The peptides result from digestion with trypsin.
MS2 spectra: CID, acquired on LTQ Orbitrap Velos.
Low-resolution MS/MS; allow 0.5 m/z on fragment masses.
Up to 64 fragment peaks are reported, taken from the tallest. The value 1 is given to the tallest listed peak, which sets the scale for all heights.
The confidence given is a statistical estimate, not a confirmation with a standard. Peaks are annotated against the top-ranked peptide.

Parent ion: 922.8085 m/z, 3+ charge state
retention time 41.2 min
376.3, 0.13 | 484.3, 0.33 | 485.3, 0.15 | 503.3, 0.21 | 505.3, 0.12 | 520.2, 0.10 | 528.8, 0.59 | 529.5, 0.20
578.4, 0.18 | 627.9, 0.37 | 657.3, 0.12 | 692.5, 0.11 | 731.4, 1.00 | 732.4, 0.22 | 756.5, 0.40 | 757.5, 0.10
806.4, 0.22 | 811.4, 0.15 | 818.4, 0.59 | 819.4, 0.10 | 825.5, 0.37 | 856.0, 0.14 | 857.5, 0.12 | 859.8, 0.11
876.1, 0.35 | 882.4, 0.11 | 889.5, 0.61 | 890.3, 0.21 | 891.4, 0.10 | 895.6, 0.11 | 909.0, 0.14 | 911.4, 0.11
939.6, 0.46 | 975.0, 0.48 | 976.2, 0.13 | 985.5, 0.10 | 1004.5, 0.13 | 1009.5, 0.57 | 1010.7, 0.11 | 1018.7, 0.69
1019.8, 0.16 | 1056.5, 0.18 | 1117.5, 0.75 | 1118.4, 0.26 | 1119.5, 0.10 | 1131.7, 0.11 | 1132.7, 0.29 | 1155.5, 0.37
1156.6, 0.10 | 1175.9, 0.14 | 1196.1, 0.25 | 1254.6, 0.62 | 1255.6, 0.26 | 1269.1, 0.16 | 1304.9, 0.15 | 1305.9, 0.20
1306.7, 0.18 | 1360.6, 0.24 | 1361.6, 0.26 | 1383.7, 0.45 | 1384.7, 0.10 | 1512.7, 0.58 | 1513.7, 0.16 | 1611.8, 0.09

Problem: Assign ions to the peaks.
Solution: 376.3 = y(1), 503.3 = b(3), 505.3 = y(2), 528.8 = b(9)++, 578.4 = b(10)++, 627.9 = b(11)++, 657.3 = b(5), 692.5 = b(12)++ or y(9)++, 731.4 = y(4), 732.4 = y(4) isotope, 806.4 = y(11)++, 818.4 = y(5), 819.4 = y(5) isotope, 825.5 = b(14)++, 856.0 = y(12)++, 857.5 = b(7), 889.5 = y(6), 890.3 = y(6) isotope, 939.6 = b(15)++, 975.0 = b(16)++, 985.5 = b(8), 1009.5 = b(17)-H2O++, 1018.7 = b(17)++, 1056.5 = b(9), 1117.5 = y(7), 1118.4 = y(7) isotope, 1131.7 = b(19)++, 1132.7 = y(18)++, 1155.5 = b(10), 1156.6 = b(10) isotope, 1175.9 = y(19)++, 1196.1 = b(20)++, 1254.6 = y(8), 1255.6 = y(8) isotope, 1383.7 = y(9) or b(12), 1512.7 = y(10), 1513.7 = y(10) isotope, 1611.8 = y(11)

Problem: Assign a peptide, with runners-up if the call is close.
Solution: (+229.16)-SVSPGVTQAVVEEHC(+125.05)ASPEEK(+229.16)
Match confidence: firm
Alternative assignments: none